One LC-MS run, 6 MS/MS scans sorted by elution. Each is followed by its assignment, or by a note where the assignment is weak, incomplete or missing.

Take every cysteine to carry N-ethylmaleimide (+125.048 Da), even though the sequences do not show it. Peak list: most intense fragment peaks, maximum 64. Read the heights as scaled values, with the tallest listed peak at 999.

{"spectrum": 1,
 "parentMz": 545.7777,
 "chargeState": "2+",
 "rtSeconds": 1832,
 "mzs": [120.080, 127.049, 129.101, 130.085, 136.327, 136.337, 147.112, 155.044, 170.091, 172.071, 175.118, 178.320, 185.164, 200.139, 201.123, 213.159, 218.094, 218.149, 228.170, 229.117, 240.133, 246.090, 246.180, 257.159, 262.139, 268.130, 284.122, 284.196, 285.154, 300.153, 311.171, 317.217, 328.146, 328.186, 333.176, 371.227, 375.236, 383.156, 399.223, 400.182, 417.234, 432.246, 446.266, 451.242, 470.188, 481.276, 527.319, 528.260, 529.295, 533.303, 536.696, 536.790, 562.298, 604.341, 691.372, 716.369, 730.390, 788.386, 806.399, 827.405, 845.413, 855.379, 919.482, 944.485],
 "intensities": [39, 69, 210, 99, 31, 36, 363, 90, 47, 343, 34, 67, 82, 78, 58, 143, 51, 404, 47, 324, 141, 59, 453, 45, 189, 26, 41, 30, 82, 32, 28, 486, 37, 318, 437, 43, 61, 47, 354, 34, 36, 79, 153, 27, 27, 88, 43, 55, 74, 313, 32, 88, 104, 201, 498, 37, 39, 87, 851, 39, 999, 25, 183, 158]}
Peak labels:
175.118 → y1 +R
375.236 → y3 +SL
446.266 → y4 +A
533.303 → y5 +S
604.341 → y6 +A
691.372 → y7 +S
806.399 → y8 +D
919.482 → y9 +I
172.071 → b2 +GN
285.154 → b3 +I
400.182 → b4 +D
788.386 → y8-H2O
451.242 → y9-H2O^2
155.044 → b2-NH3
268.130 → b3-NH3
383.156 → b4-NH3
470.188 → b5-NH3
257.159 → a3
Top hit: GNIDSASASLR (99%)
Modified residues: none | Formula: C43H75N15O18 | Neutral mass: 1089.541 Da

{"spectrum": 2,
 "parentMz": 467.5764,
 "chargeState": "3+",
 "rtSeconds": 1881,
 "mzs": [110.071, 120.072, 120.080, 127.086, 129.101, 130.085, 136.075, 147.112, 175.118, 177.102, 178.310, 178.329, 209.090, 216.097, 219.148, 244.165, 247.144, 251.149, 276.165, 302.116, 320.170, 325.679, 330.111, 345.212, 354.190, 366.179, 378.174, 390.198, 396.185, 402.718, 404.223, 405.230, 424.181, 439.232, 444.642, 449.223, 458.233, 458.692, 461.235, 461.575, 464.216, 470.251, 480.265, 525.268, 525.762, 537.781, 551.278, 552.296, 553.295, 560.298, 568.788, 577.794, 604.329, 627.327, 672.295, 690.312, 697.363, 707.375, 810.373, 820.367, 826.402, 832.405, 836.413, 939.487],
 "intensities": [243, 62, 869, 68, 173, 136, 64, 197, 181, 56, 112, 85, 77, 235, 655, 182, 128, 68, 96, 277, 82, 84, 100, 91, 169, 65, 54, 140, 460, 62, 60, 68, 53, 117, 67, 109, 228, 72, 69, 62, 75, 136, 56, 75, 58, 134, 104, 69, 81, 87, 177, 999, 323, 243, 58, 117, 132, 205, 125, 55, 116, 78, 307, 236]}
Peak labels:
147.112 → y1 +K
345.212 → y3 +PT
560.298 → y5 +TN
697.363 → y6 +H
826.402 → y7 +E
939.487 → y8 +L
470.251 → y8^2
577.794 → y10^2 +SQ
627.327 → y11^2 +V
247.144 → b2 +FV
129.101 → y1-H2O
130.085 → y1-NH3
525.268 → y9-H2O^2
525.762 → y9-NH3^2
568.788 → y10-H2O^2
219.148 → a2
461.575 → p-H2O^3
216.097 → internal SQ
110.071 → Imm-H
120.080 → Imm-F
Top hit: FVSQLEHTNPTK (99%)
Modified residues: none | Formula: C62H97N17O20 | Neutral mass: 1399.707 Da

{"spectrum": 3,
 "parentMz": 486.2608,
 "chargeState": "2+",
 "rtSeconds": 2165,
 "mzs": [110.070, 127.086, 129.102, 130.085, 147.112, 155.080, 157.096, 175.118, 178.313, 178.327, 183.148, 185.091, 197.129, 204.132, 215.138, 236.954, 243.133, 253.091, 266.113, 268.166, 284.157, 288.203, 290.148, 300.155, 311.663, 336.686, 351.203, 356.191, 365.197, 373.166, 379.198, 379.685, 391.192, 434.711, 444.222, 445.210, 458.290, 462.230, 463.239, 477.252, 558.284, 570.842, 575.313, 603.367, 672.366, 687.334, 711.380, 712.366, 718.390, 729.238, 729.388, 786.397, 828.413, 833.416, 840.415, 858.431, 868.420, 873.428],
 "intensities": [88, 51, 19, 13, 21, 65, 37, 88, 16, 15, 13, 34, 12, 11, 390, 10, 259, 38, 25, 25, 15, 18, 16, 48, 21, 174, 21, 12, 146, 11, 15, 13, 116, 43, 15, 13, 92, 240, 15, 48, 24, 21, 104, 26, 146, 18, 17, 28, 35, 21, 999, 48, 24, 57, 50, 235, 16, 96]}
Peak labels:
175.118 → y1 +R
290.148 → y2 +D
391.192 → y3 +T
462.230 → y4 +A
575.313 → y5 +L
672.366 → y6 +P
336.686 → y6^2
729.388 → y7 +G
365.197 → y7^2
858.431 → y8 +E
243.133 → b2 +LE
300.155 → b3 +G
444.222 → y4-H2O
558.284 → y5-NH3
711.380 → y7-H2O
712.366 → y7-NH3
356.191 → y7-H2O^2
840.415 → y8-H2O
379.198 → b4-H2O
215.138 → a2
477.252 → p-H2O^2
127.086 → internal GP-CO
155.080 → internal GP
268.166 → internal GPL
Top hit: LEGPLATDR (99%)
Modified residues: none | Formula: C41H70N12O15 | Neutral mass: 970.507 Da

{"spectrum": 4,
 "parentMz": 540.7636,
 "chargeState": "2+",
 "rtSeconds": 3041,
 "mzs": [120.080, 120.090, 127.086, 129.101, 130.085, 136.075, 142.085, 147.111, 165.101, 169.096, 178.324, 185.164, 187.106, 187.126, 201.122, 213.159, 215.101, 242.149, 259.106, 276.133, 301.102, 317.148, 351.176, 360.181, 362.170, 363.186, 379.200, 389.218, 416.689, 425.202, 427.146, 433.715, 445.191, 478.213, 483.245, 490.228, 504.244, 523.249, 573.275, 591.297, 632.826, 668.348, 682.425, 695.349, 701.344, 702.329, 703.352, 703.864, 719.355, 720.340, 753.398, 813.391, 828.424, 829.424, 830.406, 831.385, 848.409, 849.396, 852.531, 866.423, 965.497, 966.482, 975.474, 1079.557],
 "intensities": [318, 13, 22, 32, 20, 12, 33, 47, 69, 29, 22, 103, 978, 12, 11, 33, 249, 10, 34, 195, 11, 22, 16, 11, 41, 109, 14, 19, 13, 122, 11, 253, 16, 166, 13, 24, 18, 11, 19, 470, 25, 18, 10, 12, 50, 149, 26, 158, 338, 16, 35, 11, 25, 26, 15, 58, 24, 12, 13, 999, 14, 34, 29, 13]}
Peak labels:
147.111 → y1 +K
363.186 → y3 +SE
478.213 → y4 +D
591.297 → y5 +L
719.355 → y6 +Q
360.181 → y6^2
866.423 → y7 +F
433.715 → y7^2
965.497 → y8 +V
483.245 → y8^2
215.101 → b2 +DV
362.170 → b3 +F
490.228 → b4 +Q
129.101 → y1-H2O
130.085 → y1-NH3
701.344 → y6-H2O
702.329 → y6-NH3
351.176 → y6-H2O^2
848.409 → y7-H2O
849.396 → y7-NH3
425.202 → y7-NH3^2
187.106 → a2
242.149 → internal QL
276.133 → internal FQ
389.218 → internal FQL
445.191 → internal LDSE
504.244 → internal FQLD
120.080 → Imm-F
Top hit: DVFQLDSEK (99%)
Modified residues: none | Formula: C47H73N11O18 | Neutral mass: 1079.513 Da

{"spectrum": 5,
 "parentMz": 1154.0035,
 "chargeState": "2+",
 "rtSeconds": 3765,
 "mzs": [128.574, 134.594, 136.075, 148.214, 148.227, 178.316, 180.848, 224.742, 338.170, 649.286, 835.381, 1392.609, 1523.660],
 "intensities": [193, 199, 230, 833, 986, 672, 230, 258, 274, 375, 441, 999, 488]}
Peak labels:
649.286 → y6
835.381 → y7 +W
1392.609 → y13
1523.660 → y14 +M
338.170 → a3
136.075 → Imm-Y
Top hit: TTYM[Oxidation]SALMGNTGEVWANDSSR (60%); else anything else (40%)
Neutral mass: 2305.992 Da

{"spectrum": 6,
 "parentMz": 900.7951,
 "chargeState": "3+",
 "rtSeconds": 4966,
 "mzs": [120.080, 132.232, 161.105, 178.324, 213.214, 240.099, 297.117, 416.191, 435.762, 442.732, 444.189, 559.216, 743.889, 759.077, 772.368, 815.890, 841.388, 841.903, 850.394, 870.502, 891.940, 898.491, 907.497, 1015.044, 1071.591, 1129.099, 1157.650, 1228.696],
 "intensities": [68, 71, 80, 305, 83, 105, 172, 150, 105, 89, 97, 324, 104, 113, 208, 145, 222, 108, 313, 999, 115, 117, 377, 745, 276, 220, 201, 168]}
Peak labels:
870.502 → y8
435.762 → y8^2
1157.650 → y11 +SSL
1228.696 → y12 +A
907.497 → y17^2
1015.044 → y20^2 +GSA
1071.591 → y21^2 +L
1129.099 → y22^2 +D
240.099 → b2 +[Gln->pyro-Glu]-QQ
297.117 → b3 +G
444.189 → b4 +F
559.216 → b5 +D
772.368 → b15^2
815.890 → b16^2 +S
898.491 → y17-H2O^2
850.394 → b17-H2O^2
416.191 → a4
120.080 → Imm-F
Top hit: [Gln->pyro-Glu]-QQGFDLGSAPHTHLASSLPSAVDILR (90%)
Modified residues: cyclisation to pyroglutamate on the N-terminus | Formula: C119H186N34O38 | Neutral mass: 2699.363 Da

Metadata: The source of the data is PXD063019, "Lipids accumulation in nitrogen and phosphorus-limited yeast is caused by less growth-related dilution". Organisms in this study: Yarrowia lipolytica and Rhodotorula toruloides. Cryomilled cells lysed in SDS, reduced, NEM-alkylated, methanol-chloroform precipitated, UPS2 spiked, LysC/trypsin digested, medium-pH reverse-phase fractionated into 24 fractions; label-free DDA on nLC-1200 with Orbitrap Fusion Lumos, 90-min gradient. Recorded for this sample: strain: IFO0880; material: cells; method: label-free data-dependent acquisition, Orbitrap Fusion Lumos. The proteins were cleaved with trypsin. Fragmentation was carried out by HCD.